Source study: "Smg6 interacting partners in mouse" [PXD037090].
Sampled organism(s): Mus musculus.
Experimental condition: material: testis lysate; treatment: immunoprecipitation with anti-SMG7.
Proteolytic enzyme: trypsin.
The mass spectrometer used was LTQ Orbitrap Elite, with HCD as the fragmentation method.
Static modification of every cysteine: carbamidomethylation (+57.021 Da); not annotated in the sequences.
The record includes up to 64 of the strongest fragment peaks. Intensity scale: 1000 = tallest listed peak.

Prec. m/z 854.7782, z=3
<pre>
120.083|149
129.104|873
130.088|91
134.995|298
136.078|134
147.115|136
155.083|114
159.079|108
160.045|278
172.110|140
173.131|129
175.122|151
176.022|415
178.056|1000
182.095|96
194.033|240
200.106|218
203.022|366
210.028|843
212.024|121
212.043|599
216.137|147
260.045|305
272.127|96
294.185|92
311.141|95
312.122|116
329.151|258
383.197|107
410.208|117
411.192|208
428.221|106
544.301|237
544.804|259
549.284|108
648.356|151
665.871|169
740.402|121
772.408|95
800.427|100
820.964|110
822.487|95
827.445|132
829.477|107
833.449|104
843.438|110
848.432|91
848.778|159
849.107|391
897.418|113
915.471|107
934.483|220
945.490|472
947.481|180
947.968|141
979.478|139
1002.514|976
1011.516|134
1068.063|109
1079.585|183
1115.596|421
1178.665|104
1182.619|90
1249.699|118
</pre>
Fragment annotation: y1 = 175.122, y4 = 549.284, y5 = 648.356, y7 = 848.432, y8 = 945.490, y9 = 1002.514, y10 = 1115.596, y12^2+ = 665.871, y17^2+ = 947.481, y18^2+ = 1011.516, y19^2+ = 1068.063, b2 = 200.106, b3 = 329.151, b4 = 428.221, y17-64^2+ = 915.471, b2-18 = 182.095, b3-18 = 311.141, b3-17 = 312.122, b4-18 = 410.208, b4-17 = 411.192, b14-17^2+ = 772.408, b15-18^2+ = 800.427, a2 = 172.110, p-64^3+ = 833.449, p-18^3+ = 848.778, p-17^3+ = 849.107
Peptide candidates:
#1 QAEVLKAEM[+15.9949]TDSKLGPAEVWTSR | very likely
Intensity explained: 37%
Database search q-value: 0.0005
Protein match: Nonsense-mediated mRNA decay factor SMG7 (Smg7, Q5RJH6)
Position in protein: 11-33
Order not shown by the fragments: Q1-A2, A7-D11, S12-K13, A17-E18, W20-S22